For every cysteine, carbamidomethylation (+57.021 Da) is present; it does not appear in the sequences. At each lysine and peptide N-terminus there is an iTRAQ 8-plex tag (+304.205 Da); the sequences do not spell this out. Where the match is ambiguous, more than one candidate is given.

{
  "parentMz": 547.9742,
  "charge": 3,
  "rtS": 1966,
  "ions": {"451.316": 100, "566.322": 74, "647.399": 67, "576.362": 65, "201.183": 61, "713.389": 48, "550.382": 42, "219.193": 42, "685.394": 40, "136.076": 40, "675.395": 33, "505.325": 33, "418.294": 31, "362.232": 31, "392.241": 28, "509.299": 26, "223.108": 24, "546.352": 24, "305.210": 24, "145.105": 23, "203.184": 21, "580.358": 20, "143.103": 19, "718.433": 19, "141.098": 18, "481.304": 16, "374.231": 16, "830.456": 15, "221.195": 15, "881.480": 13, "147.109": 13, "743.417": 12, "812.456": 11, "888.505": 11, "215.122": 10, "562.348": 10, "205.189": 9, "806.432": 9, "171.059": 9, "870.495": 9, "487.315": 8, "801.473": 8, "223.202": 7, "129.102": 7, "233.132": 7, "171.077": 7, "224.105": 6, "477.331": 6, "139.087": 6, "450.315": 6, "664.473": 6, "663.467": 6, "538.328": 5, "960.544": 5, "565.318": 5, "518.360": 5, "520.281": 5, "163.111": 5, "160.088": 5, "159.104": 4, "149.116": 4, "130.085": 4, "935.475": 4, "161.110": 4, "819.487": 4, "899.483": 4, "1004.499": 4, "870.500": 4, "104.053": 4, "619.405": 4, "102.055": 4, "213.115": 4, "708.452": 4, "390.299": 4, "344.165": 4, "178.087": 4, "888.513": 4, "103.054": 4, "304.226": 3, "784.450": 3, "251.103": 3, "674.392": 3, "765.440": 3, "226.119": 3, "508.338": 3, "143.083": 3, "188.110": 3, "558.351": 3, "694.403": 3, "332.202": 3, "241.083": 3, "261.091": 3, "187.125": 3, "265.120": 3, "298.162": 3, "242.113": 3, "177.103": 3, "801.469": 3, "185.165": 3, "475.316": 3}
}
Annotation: 451.32 [y1], 566.32 [b3], 713.39 [b4], 685.39 [a4], 136.08 [imm. Y], 362.23 [b1], 509.30 [b2], 305.21 [whole tag], 580.36 [y2], 481.30 [a2], 830.46 [y4], 881.48 [b6-H2O], 743.42 [y3], 812.46 [b5], 562.35 [y2-H2O], 538.33 [a3], 899.48 [b6], 102.06 [imm. E]
Proposed sequence: GFGFVSYEK (very high)
Modifications: only the fixed ones; Elemental formula: C64[13C]14H116N16[15N]2O20; Calculated monoisotopic mass: 1640.9024 Da; Mass error: -1.0 ppm; Bond coverage: 8 of 8; Protein: Polyadenylate-binding protein (Pabpc4, Q6PHQ9); Position in protein: 232-240; Species: Mus musculus
Apparently also in the isolation window: SIAAATSALVK/3 at m/z 547.34, with 505.33 [b2], 550.38 [y2], 576.36 [b3], 647.40 [b4], 663.47 [y3], 718.43 [b5], 819.49 [b6]

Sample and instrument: Material from Mus musculus was analysed. Peptides were generated by digestion with trypsin. Acquisition instrument: TripleTOF 5600.